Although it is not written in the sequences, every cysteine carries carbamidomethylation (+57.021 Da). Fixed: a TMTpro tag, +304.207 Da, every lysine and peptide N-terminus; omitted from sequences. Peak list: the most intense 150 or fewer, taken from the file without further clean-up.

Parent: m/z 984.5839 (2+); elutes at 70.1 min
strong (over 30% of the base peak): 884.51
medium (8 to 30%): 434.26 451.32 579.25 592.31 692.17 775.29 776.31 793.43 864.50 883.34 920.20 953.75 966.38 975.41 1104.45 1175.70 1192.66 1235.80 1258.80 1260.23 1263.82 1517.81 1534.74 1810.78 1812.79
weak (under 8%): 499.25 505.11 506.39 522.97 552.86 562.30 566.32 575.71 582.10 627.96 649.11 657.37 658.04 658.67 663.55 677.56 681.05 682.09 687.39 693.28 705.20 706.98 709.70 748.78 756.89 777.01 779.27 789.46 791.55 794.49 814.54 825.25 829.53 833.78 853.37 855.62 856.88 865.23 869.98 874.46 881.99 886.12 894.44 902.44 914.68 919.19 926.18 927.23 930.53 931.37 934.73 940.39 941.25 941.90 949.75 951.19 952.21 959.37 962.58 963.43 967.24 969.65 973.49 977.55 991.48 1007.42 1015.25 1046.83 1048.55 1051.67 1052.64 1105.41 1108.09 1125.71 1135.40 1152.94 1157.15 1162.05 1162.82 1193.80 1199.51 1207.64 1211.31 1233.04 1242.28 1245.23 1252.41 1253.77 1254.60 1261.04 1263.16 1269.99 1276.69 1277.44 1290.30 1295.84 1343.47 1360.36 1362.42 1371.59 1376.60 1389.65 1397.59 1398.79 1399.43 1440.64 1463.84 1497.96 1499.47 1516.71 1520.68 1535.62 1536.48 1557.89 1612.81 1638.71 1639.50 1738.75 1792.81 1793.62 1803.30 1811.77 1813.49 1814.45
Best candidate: EASIAGSAIATLQK, 99%
Calculated mass: 1967.1548 Da | Share of listed intensity explained: 34% | Bonds covered: 12 of 13 | Source protein: Titin (TTN, Q8WZ42) | Residues: 831-844 | Organism: Homo sapiens | Precursor neutral mass: 1967.153 Da | Order not shown by the fragments: G6-S7
Peak labels: 434.26 is b1 | 451.32 is y1 | 505.11 is b2 | 562.30 is y2-NH3 | 579.25 is y2 | 592.31 is b3 | 687.39 is b4-H2O | 692.17 is y3 | 693.28 is y3 isotope | 705.20 is b4 | 775.29 is y4-H2O | 776.31 is b5 | 793.43 is y4 | 794.49 is y4 isotope | 864.50 is y5 | 902.44 is b7-H2O | 920.20 is b7 | 973.49 is b8-H2O | 975.41 is p-H2O²⁺ | 977.55 is y6 | 991.48 is b8 | 1048.55 is y7 | 1104.45 is b9 | 1105.41 is b9 isotope | 1175.70 is b10 | 1192.66 is y9 | 1193.80 is y9 isotope | 1258.80 is b11-H2O | 1263.82 is y10 | 1276.69 is b11 | 1389.65 is b12 | 1463.84 is y12 | 1517.81 is b13 | 1534.74 is y13 | 1535.62 is y13 isotope

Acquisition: Derived from Homo sapiens. FASP tryptic digestion, TMTpro 16-plex or TMT 10-plex labelling, basic reversed-phase prefractionation into 10 concatenated fractions, nanoLC on C18 Orbitrap Fusion Lumos, data-dependent SPS-MS3 reporter quantitation. Enzymatic digestion was performed using trypsin. These are CID spectra acquired on Orbitrap Fusion Lumos. Fragment m/z values are accurate only to about 0.5.